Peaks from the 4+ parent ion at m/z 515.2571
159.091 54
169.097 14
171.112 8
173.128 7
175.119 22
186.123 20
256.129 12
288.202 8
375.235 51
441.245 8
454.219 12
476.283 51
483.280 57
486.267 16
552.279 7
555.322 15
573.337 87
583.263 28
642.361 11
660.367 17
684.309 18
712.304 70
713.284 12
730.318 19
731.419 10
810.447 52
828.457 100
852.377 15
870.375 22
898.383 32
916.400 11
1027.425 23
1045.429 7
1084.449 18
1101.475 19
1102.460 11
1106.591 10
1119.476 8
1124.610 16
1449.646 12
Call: EWREEWEGKPASPTSIR [0.99]
Modifications: none | Matched intensity: 78% | Cleavages seen: 11 of 16
Assignments:
  828.457 y8
  573.337 y5
  712.304 b5-H2O
  159.091 Imm-W
  810.447 y8-H2O
  476.283 y4
  375.235 y3
  898.383 b6-H2O
  583.263 b4-H2O
  1027.425 b7-H2O
  175.119 y1
  186.123 GK internal
  730.318 b5
  1084.449 b8-H2O
  660.367 y6
  1124.610 y11-H2O
  555.322 y5-H2O
  169.097 PA internal
  454.219 b3-H2O
  256.129 PAS internal
  713.284 b5-NH3
  642.361 y6-H2O
  1102.460 b8
  916.400 b6
  288.202 y2
  1045.429 b7

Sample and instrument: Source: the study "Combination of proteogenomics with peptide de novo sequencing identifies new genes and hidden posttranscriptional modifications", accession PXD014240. The specimen is from Sordaria macrospora. Experimental condition: strain: R19027 (wild type); genotype: wild type; genome: PRJNA391581; material: mycelium; time: 7 days; medium: BMM liquid medium; method: trypsin digestion, pH 8. Digestion enzyme: trypsin.